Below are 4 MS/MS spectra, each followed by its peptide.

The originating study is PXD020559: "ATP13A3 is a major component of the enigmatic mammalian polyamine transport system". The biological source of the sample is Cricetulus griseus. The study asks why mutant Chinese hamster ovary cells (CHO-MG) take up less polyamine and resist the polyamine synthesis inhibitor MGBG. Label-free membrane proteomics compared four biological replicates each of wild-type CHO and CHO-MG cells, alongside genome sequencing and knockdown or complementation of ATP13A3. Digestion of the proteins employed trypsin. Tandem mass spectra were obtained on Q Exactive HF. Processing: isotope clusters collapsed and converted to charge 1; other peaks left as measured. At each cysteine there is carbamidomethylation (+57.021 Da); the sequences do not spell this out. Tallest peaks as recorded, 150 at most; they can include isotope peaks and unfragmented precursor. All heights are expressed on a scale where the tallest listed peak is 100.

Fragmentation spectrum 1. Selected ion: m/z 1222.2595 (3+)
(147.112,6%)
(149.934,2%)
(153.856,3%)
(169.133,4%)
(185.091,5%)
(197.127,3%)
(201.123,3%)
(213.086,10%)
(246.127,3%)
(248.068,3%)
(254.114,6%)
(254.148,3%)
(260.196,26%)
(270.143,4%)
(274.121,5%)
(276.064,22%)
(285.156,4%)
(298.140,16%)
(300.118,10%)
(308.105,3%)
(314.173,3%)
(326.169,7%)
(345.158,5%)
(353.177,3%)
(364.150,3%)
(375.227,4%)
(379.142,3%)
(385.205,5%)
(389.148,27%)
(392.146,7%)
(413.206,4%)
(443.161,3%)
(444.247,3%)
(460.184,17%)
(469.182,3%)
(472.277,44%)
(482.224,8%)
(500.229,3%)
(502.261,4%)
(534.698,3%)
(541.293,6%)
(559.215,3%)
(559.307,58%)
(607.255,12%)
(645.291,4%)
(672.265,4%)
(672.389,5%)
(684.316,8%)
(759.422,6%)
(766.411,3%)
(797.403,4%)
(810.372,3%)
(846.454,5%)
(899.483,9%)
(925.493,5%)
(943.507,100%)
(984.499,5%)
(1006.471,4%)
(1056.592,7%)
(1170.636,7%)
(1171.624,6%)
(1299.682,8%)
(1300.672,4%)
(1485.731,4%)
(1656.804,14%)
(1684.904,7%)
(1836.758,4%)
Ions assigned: 943.507 (y9), 559.307 (y5), 472.277 (y4), 389.148 (b3), 260.196 (y2), 276.064 (b2), 460.184 (b4), 1656.804 (y15), 607.255 (b5), 300.118 (int(SPD)), 213.086 (int(PD)), 1299.682 (y12), 1056.592 (y10), 1170.636 (y11), 326.169 (int(EPV)), 759.422 (y7), 147.112 (y1), 541.293 (y5-H2O), 385.205 (int(LPSS)), 672.389 (y6), 846.454 (y8), 185.091 (int(PS)), 925.493 (y9-H2O), 274.121 (int(CL)), 345.158 (int(CLA)), 285.156 (int(ANV)), 375.227 (y3), 169.133 (int(PV-CO)), 502.261 (int(PVFAS)), 246.127 (int(CL-CO)), 201.123 (int(SL)), 308.105 (int(FC)), 379.142 (int(AFC)), 248.068 (a2), 197.127 (int(PV))
Best match: DCLAFCTEPVFASLANVLGNWENLPSSISPDIK
Confidence: 99%
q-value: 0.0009

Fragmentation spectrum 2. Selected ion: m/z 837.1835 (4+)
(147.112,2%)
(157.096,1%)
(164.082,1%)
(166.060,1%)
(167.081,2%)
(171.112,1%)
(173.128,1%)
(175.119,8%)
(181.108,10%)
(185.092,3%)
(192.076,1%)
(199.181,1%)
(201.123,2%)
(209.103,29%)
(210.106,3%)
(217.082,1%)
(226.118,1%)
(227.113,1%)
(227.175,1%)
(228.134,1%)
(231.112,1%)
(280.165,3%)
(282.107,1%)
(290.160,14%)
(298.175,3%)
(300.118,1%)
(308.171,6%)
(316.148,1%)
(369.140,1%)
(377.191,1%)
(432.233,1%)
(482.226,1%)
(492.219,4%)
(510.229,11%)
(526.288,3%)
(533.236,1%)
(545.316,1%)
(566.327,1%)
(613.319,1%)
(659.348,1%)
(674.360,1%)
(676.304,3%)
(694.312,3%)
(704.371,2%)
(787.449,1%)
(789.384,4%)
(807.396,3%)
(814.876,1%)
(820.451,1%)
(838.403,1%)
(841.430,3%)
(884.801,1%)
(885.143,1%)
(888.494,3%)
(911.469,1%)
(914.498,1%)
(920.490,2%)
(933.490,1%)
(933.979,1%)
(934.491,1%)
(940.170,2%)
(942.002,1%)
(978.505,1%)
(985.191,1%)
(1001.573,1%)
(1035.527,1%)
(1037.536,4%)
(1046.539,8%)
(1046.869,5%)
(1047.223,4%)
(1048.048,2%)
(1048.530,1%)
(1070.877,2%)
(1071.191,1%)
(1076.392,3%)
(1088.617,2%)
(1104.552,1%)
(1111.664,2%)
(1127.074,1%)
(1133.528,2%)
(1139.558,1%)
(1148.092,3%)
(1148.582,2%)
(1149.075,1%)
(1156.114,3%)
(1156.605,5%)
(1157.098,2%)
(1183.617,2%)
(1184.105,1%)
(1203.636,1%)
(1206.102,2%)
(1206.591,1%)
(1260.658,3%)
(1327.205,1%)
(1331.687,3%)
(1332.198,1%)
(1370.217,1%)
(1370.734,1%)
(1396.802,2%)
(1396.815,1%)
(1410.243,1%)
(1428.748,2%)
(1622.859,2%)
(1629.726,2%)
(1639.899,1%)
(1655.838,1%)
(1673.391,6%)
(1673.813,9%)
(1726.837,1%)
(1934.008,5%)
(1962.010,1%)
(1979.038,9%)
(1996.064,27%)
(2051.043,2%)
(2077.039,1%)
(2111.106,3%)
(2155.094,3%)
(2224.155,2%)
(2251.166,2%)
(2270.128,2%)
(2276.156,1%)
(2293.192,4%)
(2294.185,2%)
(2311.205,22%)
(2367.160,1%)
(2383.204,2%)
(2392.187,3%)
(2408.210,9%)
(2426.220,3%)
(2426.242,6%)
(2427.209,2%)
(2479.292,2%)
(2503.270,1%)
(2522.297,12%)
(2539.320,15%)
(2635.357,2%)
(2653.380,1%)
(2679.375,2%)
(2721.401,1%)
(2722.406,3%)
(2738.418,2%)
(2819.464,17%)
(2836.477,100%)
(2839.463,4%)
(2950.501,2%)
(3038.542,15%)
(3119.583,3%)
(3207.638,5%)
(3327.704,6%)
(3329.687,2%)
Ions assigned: 2836.477 (y24), 209.103 (b2), 1996.064 (y16), 2311.205 (y19), 2819.464 (y24-NH3), 2539.320 (y21), 3038.542 (y26), 290.160 (b3-H2O), 2522.297 (y21-NH3), 510.229 (b5), 181.108 (a2), 1979.038 (y16-NH3), 2408.210 (y20-H2O), 175.119 (y1), 1046.539 (y27^3), 2426.242 (y20), 308.171 (b3), 1046.869 (y27^3+i), 2293.192 (y19-H2O), 492.219 (b5-H2O), 789.384 (b15^2), 807.396 (b8), 280.165 (int(PSI-H2O)), 1156.114 (y19^2), 185.092 (int(PS)), 298.175 (int(PSI)), 2111.106 (y17), 526.288 (int(PSILD)), 676.304 (b7-H2O), 3119.583 (y27-H2O), 2722.406 (y23-NH3), 694.312 (b7), 210.106 (b2+i), 704.371 (y17^3), 2224.155 (y18), 2635.357 (y22-NH3), 1396.802 (y11), 1111.664 (y9), 167.081 (int(PS-H2O)), 201.123 (int(SI)), 1622.859 (y13-NH3), 2294.185 (y19-H2O+i), 920.490 (b9), 173.128 (int(SI-CO)), 199.181 (int(IL-CO)), 1370.217 (y23^2), 933.490 (y15-NH3^2), 377.191 (b4-H2O), 1639.899 (y13), 820.451 (y13^2), 885.143 (y22^3+i), 316.148 (int(LDS)), 157.096 (int(PS-CO)), 942.002 (y15^2), 613.319 (int(PSILDS)), 282.107 (int(SDP-H2O)), 171.112 (int(AV)), 1410.243 (y24-NH3^2), 2721.401 (y23-H2O), 884.801 (y22^3), 227.175 (int(IL)), 228.134 (int(LN)), 300.118 (int(SDP))
Best match: HAVSDPSILDSLDLNENEREVLINNINRR
Confidence: 99%
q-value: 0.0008
Species: Cricetulus griseus

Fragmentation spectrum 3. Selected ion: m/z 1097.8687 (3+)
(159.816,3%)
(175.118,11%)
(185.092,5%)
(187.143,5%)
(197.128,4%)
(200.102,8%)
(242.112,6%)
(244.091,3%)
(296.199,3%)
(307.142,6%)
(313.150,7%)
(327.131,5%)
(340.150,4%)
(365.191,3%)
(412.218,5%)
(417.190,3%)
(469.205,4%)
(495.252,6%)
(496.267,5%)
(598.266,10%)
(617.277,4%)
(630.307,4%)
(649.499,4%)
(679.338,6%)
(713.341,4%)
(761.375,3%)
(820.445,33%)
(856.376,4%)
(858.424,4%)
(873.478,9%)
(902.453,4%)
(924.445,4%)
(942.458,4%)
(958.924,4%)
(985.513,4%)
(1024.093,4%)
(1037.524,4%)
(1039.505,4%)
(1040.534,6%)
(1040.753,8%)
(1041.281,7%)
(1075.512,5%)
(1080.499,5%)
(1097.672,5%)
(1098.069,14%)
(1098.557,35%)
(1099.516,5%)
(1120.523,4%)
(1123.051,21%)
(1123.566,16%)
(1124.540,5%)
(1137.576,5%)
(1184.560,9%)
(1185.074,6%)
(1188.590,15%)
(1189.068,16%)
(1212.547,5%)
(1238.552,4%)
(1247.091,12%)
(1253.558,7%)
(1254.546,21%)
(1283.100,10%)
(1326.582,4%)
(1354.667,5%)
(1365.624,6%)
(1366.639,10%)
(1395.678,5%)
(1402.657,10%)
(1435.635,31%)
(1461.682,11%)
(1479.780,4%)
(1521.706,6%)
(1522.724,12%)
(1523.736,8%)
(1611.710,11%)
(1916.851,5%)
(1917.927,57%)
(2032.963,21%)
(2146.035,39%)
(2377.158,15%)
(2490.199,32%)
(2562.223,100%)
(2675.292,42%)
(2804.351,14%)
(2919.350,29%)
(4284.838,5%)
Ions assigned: 2562.223 (y23), 1917.927 (y17), 2675.292 (y24), 2146.035 (y19), 2919.350 (y26), 1123.051 (y20^2), 2032.963 (y18), 1188.590 (y21^2), 2804.351 (y25), 175.118 (y1), 1402.657 (y25^2), 873.478 (y7), 242.112 (b3-H2O), 902.453 (y16^2), 617.277 (b6), 244.091 (int(EN))
Best match: ASTLDEIADMVLDNMIASGQLDDSIRENVR
Confidence: 90%
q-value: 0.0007

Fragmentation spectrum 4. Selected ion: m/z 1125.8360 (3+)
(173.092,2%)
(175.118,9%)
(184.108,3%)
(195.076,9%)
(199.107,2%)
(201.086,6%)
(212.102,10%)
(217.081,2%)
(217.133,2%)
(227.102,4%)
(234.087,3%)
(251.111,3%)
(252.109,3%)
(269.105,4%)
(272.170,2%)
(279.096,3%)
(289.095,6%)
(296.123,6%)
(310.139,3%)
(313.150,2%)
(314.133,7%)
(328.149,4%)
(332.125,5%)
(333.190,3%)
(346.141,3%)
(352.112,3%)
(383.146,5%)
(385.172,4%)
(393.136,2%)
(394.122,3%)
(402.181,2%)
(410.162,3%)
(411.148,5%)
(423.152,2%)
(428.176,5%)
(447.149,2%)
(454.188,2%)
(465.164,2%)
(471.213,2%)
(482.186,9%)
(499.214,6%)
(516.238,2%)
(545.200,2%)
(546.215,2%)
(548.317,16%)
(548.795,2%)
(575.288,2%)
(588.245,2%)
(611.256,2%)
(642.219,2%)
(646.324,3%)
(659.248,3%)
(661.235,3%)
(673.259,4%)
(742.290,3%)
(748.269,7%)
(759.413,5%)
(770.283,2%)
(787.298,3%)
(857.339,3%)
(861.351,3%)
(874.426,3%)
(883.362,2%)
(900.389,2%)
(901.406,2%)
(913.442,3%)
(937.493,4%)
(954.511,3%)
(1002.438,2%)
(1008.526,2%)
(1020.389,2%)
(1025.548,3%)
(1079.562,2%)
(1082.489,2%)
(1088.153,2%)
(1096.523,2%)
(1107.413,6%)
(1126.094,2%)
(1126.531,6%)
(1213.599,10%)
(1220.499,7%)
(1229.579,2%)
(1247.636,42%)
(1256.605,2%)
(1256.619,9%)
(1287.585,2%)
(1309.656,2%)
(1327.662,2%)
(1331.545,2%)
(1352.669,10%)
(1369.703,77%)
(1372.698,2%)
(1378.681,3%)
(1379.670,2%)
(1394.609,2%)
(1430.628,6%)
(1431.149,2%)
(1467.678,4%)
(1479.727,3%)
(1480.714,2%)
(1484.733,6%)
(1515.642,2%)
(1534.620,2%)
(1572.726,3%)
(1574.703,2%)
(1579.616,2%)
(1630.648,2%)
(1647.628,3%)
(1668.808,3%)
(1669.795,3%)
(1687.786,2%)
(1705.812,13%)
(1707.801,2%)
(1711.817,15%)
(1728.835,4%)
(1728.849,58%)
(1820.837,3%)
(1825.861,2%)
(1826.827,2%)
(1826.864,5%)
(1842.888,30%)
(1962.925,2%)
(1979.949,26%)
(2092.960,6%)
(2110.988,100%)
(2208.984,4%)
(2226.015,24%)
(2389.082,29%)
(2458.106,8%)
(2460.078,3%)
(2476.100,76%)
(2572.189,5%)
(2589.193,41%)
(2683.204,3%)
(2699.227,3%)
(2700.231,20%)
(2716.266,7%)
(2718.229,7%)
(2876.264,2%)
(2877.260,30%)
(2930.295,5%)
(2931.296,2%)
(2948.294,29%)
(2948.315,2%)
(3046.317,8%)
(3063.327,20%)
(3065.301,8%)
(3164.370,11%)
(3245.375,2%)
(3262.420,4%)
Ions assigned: 2110.988 (y17), 1369.703 (y11), 2476.100 (y20), 1728.849 (y14), 2589.193 (y21), 2877.260 (y23), 1842.888 (y15), 2389.082 (y19), 1979.949 (y16), 2226.015 (y18), 2700.231 (y22-NH3), 3063.327 (y25), 548.317 (y4), 1711.817 (y14-NH3), 3164.370 (y26), 212.102 (b2), 1352.669 (y11-NH3), 195.076 (b2-NH3), 1256.619 (y10), 482.186 (b5-NH3), 175.118 (y1), 2458.106 (y20-H2O), 3046.317 (y25-NH3), 314.133 (int(PTD)), 2092.960 (y17-H2O), 499.214 (b5), 1430.628 (y23-NH3^2), 296.123 (b3-NH3), 289.095 (int(CQ)), 1484.733 (y12), 428.176 (b4), 411.148 (b4-NH3), 2572.189 (y21-NH3), 2930.295 (y24-H2O), 383.146 (int(MHN)), 269.105 (int(MH)), 385.172 (int(PTDA)), 2208.984 (y18-NH3), 673.259 (int(PTDACQ)), 937.493 (y7-NH3), 913.442 (y15-NH3^2), 252.109 (int(HN)), 279.096 (int(YD)), 659.248 (b6), 184.108 (a2), 787.298 (b7), 2699.227 (y22-H2O), 410.162 (b4-H2O), 954.511 (y7), 1025.548 (y8), 883.362 (b8-NH3), 2948.315 (y24), 2931.296 (y24-H2O+i), 1008.526 (y8-NH3), 402.181 (int(CQL)), 1962.925 (y16-NH3), 313.150 (b3), 1825.861 (y15-NH3), 199.107 (int(PT)), 1079.562 (y9-NH3), 217.081 (int(TD)), 548.795 (y9^2), 900.389 (b8), 770.283 (b7-NH3), 545.200 (int(PTDAC)), 642.219 (b6-NH3)
Best match: NPTDACQLSYDMHNPFDICAASYRPIYR
Confidence: 99%
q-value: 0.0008
Species: Cricetulus griseus